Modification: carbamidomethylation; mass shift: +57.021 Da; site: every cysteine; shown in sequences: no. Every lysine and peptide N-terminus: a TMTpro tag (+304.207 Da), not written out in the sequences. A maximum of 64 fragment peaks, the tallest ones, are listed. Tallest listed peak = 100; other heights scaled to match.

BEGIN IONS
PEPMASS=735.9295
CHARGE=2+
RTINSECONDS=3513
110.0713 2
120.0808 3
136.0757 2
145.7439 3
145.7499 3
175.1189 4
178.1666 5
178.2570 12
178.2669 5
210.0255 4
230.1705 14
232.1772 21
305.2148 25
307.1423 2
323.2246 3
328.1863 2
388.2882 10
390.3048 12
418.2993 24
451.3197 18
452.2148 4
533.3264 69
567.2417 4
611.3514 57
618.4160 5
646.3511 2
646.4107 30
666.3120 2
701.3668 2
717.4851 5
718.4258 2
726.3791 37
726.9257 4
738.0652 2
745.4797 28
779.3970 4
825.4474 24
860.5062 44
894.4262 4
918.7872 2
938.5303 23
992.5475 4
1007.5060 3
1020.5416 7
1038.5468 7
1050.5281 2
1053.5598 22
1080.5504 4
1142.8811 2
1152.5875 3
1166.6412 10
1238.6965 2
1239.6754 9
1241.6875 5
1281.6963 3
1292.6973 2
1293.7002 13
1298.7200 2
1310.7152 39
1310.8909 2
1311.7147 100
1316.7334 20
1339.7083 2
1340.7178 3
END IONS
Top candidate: LDIVDCK
ID confidence: 99%
Calculated mass: 1469.8409 Da | Precursor error: +2.4 ppm | Explained intensity: 55% | Protein: Titin (Ttn, A2ASS6) | Observed mass: 1469.844 Da | Cleavage: one end was not made by the enzyme
Peak labels: [(533.3264, "b2"), (611.3514, "y2"), (860.5062, "b5"), (726.3791, "y3"), (646.4107, "b3"), (745.4797, "b4"), (305.2148, "intact tag"), (418.2993, "b1"), (825.4474, "y4"), (938.5303, "y5"), (1053.5598, "y6"), (451.3197, "y1"), (390.3048, "a1"), (1020.5416, "b6"), (618.4160, "a3"), (717.4851, "a4"), (726.9257, "prec-H2O++"), (992.5475, "a6"), (328.1863, "DIV internal")]

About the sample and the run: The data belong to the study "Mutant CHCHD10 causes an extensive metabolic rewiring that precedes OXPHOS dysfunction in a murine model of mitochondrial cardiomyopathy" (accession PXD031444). The sample was obtained from Mus musculus. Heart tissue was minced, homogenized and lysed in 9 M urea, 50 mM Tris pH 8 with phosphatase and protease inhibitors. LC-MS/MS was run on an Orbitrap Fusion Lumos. Conditions of this sample: material: heart. Peptides were produced with trypsin as the protease. Note that the data were acquired on Orbitrap Fusion Lumos with HCD fragmentation.